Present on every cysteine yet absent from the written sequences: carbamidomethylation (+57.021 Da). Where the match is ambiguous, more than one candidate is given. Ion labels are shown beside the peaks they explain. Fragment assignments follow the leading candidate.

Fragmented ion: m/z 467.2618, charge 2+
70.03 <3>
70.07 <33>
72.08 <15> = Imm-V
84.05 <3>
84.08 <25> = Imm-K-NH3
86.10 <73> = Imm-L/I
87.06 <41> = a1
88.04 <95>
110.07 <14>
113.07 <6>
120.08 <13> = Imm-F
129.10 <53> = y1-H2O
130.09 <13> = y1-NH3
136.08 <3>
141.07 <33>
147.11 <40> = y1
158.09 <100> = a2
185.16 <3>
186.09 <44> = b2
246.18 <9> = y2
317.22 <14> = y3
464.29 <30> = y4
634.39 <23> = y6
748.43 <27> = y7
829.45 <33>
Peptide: NANGIFAVK
Probability: 99%
Modifications: none; Elemental formula: C42H68N12O12; Monoisotopic mass: 932.5080 Da; Precursor error: +1.2 ppm; Share of listed intensity explained: 70%; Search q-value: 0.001; Protein match: Hypoxanthine-guanine phosphoribosyltransferase (PP_0747, Q88PV1); Species: Pseudomonas putida; Observed mass: 932.509 Da; Order taken from the database: N1-A2, G4-I5

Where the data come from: Organism(s): Pseudomonas putida KT2440. Recorded for this sample: strain: PaW85 (KT2440 isogenic); material: whole cells; genotype: wild type; medium: M9 glucose + casamino acids; time: mid-log phase. Proteins were digested with trypsin. Spectrometer: LTQ Orbitrap XL.